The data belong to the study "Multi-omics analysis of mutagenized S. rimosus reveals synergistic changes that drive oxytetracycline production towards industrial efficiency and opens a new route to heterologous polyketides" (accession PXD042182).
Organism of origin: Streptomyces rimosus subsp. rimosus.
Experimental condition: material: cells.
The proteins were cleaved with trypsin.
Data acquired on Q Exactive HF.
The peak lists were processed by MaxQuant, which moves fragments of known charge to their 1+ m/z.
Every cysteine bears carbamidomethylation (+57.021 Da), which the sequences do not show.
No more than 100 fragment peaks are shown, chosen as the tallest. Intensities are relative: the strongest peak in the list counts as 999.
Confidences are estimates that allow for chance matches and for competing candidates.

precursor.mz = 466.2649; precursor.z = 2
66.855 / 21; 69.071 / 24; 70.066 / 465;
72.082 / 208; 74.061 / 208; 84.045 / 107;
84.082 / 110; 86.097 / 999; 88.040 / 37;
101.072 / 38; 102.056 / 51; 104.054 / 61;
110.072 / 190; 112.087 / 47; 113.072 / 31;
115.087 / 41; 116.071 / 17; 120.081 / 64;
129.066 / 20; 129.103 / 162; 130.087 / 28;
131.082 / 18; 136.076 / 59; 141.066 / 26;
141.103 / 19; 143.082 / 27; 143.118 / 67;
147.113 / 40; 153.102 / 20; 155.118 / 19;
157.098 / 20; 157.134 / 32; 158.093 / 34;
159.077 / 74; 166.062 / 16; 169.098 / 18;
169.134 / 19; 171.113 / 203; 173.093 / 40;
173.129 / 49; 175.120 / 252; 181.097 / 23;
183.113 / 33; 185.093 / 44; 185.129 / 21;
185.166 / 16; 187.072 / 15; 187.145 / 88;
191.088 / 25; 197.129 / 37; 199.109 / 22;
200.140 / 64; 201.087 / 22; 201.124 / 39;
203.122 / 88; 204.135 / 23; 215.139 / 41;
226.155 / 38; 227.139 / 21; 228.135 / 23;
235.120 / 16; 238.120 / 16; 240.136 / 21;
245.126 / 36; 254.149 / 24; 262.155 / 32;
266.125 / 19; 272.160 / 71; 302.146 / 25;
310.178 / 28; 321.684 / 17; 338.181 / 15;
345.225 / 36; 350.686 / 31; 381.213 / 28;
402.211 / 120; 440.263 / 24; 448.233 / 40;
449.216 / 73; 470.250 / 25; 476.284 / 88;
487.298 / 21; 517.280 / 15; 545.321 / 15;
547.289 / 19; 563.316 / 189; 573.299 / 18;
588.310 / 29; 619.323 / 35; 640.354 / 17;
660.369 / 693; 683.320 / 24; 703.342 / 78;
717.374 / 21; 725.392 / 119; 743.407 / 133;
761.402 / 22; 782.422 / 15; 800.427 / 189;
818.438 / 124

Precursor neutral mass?
It is 930.515 Da, since (m/z − 1.00728) × 2 gives that value.

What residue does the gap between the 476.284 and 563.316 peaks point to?
A difference of 87.032 is observed; it matches serine (S), residue mass 87.032.

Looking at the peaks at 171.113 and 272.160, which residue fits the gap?
Delta = 101.047; match: threonine (T) (residue mass 101.048).

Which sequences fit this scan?
  IGTPSLTSR	very strong, 99%

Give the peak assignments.
70.07  imm(P)
74.06  imm(T)
86.10  imm(L/I)
112.09  imm(R-NH3)
131.08  GT-CO internal
141.07  GT-H2O internal
143.12  a_2
153.10  b_2-H2O
157.10  PS-CO internal
158.09  y_1-NH3
159.08  GT internal
171.11  b_2
173.13  SL-CO internal
175.12  y_1
181.10  TP-H2O internal
183.11  SL-H2O internal
185.09  PS internal
187.15  LT-CO internal
197.13  LT-H2O internal
199.11  TP internal
201.12  SL internal
215.14  LT internal
245.13  y_2-NH3
254.15  b_3-H2O
262.16  y_2
272.16  b_3
321.68  y_6-H2O(2+)
381.21  y_7(2+)
476.28  y_4
563.32  y_5
660.37  y_6
743.41  y_7-H2O
800.43  y_8-H2O
818.44  y_8